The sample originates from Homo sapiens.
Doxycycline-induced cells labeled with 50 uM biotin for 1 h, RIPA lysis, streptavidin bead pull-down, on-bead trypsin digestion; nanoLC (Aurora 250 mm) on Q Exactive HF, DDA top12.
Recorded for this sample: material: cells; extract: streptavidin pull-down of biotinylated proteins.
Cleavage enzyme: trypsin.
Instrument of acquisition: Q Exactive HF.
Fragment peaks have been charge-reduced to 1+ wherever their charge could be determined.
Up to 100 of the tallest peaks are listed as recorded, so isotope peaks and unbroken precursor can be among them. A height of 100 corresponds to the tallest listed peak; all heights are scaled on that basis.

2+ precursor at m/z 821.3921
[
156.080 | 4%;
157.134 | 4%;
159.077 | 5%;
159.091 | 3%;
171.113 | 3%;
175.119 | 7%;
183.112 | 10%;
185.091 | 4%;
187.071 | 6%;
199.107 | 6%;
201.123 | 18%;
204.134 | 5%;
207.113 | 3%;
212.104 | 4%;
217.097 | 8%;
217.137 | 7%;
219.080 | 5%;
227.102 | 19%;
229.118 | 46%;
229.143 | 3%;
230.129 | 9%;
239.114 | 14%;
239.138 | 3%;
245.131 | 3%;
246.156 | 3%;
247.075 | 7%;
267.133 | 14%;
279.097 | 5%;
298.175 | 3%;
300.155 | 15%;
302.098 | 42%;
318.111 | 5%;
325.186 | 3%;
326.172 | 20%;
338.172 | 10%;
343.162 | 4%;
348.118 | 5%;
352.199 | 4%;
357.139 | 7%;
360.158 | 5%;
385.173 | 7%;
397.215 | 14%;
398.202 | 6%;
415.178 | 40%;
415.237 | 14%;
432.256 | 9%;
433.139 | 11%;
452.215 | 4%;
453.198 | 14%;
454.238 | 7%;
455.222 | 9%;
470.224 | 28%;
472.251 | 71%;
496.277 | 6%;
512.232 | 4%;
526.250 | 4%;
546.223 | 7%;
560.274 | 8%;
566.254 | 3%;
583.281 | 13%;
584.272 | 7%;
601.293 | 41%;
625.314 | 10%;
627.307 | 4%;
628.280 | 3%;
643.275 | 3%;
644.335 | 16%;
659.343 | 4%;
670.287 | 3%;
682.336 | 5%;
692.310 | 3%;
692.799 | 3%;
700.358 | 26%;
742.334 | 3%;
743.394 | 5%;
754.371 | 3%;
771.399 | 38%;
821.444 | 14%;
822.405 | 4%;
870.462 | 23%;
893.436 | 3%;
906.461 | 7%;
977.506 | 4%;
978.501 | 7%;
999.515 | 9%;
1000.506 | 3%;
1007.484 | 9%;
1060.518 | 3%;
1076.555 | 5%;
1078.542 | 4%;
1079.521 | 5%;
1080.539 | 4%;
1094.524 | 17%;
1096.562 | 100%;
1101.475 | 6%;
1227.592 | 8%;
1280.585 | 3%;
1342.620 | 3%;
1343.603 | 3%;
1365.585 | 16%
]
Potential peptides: {"LDADMPEVAVEGPNGK": "confident"}
Calculated monoisotopic mass: 1640.7716 Da
Matched intensity: 61%
Protein match: Neuroblast differentiation-associated protein AHNAK (AHNAK, Q09666)
Organism: Homo sapiens
Identified fragments: 159.08 int(DA-CO), 171.11 int(VA), 187.07 int(DA), 199.11 int(PE-CO), 201.12 a2+, 204.13 y2+, 212.10 int(PN), 219.08 int(DM-CO), 227.10 int(PE), 229.12 b2+, 247.08 int(DM), 300.16 b3+, 302.10 int(DAD), 318.11 int(ADM), 326.17 int(PEV), 398.20 y4-NH3+, 415.18 b4+, 433.14 int(DADM), 455.22 y5-NH3+, 472.25 y5+, 496.28 int(PEVAV), 546.22 b5+, 583.28 y6-H2O+, 584.27 y6-NH3+, 601.29 y6+, 625.31 int(PEVAVE), 643.28 b6+, 700.36 y7+, 754.37 y8-NH3+, 771.40 y8+, 870.46 y9+, 999.52 y10+, 1078.54 y11-H2O+, 1096.56 y11+, 1227.59 y12+, 1342.62 y13+